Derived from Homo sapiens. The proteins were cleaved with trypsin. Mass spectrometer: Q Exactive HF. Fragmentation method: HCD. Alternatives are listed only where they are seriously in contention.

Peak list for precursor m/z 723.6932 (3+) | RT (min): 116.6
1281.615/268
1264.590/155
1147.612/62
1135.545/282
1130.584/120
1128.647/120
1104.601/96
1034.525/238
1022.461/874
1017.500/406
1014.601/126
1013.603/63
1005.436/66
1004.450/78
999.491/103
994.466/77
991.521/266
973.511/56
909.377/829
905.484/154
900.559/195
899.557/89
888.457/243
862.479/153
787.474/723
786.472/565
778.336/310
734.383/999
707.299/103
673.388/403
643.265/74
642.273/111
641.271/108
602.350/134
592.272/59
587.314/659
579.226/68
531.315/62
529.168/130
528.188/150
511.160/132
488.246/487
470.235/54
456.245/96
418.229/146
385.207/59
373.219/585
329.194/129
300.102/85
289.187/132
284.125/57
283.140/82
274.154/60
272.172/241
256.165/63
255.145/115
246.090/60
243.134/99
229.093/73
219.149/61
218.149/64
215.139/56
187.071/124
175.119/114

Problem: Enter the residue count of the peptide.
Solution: It has 18 residues.

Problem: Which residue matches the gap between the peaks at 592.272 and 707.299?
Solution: The gap is 115.027, which matches aspartate (D), residue mass 115.027.

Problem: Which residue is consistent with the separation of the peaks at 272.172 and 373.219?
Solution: Gap 101.047: threonine (T), residue mass 101.048.

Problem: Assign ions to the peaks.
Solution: 175.119 (y(1)); 187.071 (internal-DA); 215.139 (internal-IE-CO); 243.134 (internal-IE); 255.145 (y(2)-NH3); 272.172 (y(2)); 373.219 (y(3)); 470.235 (y(4)-H2O); 488.246 (y(4)); 587.314 (y(5)); 592.272 (b(5)); 707.299 (b(6)); 734.383 (y(6)); 778.336 (b(7)); 888.457 (y(7)-NH3); 905.484 (y(7)); 909.377 (b(8)); 994.466 (a(9)); 1004.450 (b(9)-H2O); 1005.436 (b(9)-NH3); 1017.500 (y(8)-NH3); 1022.461 (b(9)); 1034.525 (y(8)); 1130.584 (y(9)-NH3); 1135.545 (b(10)); 1147.612 (y(9)); 1264.590 (b(11))

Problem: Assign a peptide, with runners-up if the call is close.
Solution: KSFNDDAMLIEK[Carbamyl]FVDTPR - 0.90